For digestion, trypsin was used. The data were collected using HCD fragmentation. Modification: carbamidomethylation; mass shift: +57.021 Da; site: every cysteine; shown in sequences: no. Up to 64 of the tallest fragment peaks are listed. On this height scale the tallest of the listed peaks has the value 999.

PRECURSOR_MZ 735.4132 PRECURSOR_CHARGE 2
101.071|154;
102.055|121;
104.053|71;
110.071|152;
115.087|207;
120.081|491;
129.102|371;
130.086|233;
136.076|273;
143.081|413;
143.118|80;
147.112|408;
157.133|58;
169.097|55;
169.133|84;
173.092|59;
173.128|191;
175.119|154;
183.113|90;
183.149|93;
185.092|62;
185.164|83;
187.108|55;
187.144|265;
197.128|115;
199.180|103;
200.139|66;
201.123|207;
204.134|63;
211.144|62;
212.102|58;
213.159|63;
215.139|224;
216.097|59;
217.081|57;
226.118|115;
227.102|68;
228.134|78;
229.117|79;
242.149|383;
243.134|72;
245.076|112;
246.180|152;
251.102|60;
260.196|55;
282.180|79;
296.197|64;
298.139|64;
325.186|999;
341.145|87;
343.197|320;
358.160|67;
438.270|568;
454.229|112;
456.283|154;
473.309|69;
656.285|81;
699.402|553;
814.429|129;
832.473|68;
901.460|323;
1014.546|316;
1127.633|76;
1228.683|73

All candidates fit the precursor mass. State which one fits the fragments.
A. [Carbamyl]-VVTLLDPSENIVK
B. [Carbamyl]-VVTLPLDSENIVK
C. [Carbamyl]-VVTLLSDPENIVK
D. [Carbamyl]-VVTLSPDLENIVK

C, [Carbamyl]-VVTLLSDPENIVK.

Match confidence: 99%
Assigned peaks: [(102.055, "immonium E"), (115.087, "a1"), (129.102, "y1-H2O"), (130.086, "y1-NH3"), (143.081, "b1"), (147.112, "y1"), (173.128, "internal VT-CO"), (183.113, "internal VT-H2O"), (185.164, "internal IV-CO"), (187.144, "internal TL-CO"), (197.128, "internal TL-H2O"), (200.139, "internal NI-CO"), (201.123, "internal VT"), (213.159, "internal IV"), (215.139, "internal TL"), (227.102, "internal PE"), (228.134, "internal NI"), (242.149, "b2"), (246.180, "y2"), (325.186, "b3-H2O"), (341.145, "internal PEN"), (343.197, "b3"), (438.270, "b4-H2O"), (454.229, "internal PENI"), (456.283, "b4"), (473.309, "y4"), (699.402, "y6"), (814.429, "y7"), (901.460, "y8"), (1014.546, "y9"), (1127.633, "y10"), (1228.683, "y11")]